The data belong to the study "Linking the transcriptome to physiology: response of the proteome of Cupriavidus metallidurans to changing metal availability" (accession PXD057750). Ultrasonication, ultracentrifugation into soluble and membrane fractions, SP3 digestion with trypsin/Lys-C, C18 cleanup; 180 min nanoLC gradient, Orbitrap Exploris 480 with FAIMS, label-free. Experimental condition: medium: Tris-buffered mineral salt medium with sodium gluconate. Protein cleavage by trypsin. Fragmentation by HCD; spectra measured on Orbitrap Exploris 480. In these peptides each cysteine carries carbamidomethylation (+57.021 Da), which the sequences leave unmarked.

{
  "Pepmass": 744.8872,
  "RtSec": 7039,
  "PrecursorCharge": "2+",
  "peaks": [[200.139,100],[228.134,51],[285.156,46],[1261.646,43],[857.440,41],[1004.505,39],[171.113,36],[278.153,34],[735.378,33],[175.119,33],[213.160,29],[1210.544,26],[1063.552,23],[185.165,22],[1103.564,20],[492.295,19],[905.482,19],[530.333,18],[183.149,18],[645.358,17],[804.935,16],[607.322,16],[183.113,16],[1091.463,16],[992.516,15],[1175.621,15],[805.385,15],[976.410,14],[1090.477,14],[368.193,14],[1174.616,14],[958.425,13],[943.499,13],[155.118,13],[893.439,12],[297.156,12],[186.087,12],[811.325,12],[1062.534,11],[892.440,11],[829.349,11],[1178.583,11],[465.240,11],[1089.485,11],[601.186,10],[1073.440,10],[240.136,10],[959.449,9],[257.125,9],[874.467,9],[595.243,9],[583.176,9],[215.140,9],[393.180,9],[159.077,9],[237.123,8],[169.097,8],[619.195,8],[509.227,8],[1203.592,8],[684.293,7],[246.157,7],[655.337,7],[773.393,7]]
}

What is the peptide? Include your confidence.
- NISAVFPDDLLER (confident, 99%)

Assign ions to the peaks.
175.12 is y1+; 200.14 is a2+; 228.13 is b2+; 297.16 is b3-H2O+; 368.19 is b4-H2O+; 530.33 is y4+; 645.36 is y5+; 857.44 is y7+; 959.45 is b9+; 1004.51 is y8+; 1103.56 is y9+; 1174.62 is y10+; 1175.62 is y10+ iso1; 1261.65 is y11+
Probably mixed in: GGTTYAALTSMDASGIQDAFVR, 3+, precursor 744.69. Ions: 492.30 is y4+; 607.32 is y5+; 735.38 is y6+; 905.48 is y8+; 992.52 is y9+; 1063.55 is y10+; 1178.58 is y11+